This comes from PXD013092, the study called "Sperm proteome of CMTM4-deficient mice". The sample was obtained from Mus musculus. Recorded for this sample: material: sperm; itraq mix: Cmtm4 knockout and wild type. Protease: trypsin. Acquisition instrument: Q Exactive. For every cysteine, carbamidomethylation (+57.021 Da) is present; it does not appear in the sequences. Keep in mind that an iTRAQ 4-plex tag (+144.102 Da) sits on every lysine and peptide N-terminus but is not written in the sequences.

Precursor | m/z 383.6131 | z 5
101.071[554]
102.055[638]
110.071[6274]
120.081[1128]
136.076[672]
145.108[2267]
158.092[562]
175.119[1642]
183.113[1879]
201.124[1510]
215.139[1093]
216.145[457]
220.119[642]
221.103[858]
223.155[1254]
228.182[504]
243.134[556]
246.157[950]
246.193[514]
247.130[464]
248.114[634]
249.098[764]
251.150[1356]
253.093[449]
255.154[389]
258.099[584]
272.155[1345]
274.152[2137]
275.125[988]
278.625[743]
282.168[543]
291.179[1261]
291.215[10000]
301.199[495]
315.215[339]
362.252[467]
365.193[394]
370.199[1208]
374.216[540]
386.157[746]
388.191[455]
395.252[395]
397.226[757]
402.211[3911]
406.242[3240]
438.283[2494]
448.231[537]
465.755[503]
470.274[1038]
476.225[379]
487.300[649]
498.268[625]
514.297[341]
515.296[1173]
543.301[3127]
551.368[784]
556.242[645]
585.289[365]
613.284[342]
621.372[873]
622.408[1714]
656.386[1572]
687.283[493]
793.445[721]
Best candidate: EQLLEVQHHLHDK
Probability correct: 99%
Not ruled out: none
PTMs: only the fixed ones
Monoisotopic mass: 1913.0363 Da
Precursor error: -3.7 ppm
Backbone bonds with an ion: 9 of 12
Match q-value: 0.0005
Species: Mus musculus
Marked peaks: 291.215: y1, 406.242: y2, 543.301: y3, 272.155: y3++, 656.386: y4, 793.445: y5, 397.226: y5++, 465.755: y6++, 274.152: b1, 402.211: b2, 515.296: b3, 498.268: b3-NH3, 246.157: a1, 374.216: a2, 487.300: a3, 215.139: int. LE-CO, 223.155: int. HL-CO, 243.134: int. LE, 247.130: int. HH-CO, 251.150: int. HL, 253.093: int. HD, 275.125: int. HH, 365.193: int. VQH, 101.071: imm Q, 102.055: imm E, 110.071: imm H, 145.108: cleaved tag